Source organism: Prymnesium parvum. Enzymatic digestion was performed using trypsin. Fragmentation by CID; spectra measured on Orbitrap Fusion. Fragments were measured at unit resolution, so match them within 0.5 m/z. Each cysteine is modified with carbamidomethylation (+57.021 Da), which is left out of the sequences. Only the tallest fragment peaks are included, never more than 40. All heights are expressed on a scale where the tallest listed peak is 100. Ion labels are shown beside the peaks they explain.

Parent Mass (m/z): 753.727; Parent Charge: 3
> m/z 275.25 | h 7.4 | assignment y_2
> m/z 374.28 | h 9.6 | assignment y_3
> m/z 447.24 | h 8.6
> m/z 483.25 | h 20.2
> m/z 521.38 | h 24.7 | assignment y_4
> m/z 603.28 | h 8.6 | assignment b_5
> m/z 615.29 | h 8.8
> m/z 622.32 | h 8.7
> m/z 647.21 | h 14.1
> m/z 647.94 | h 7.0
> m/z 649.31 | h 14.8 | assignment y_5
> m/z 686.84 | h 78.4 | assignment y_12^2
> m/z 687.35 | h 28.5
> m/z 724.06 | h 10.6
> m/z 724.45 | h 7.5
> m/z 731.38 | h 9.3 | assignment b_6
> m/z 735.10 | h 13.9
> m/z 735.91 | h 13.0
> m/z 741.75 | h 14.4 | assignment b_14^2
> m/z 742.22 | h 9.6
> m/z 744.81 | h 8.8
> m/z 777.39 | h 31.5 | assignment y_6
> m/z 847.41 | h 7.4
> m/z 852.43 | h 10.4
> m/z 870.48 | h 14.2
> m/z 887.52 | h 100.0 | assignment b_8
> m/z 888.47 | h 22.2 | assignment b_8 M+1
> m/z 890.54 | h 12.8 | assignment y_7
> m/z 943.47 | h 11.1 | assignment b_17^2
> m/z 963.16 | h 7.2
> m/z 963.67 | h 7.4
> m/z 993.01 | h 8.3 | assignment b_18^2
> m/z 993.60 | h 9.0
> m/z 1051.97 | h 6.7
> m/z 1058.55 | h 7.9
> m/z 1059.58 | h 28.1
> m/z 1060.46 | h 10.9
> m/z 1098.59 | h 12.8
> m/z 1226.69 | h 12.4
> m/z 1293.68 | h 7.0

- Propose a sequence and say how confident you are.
  LVDQFQGVPADAQLQQFVQK, probability 99%

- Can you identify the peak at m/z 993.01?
  Peak m/z 993.01 -> b_18^2: the first 18 residues (LVDQFQGVPADAQLQQFV), charge 2+.

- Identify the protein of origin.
  Thioredoxin domain-containing protein (AB1Y20_004768, A0AB34J036), residues 135 to 154.

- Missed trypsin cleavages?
  There are none.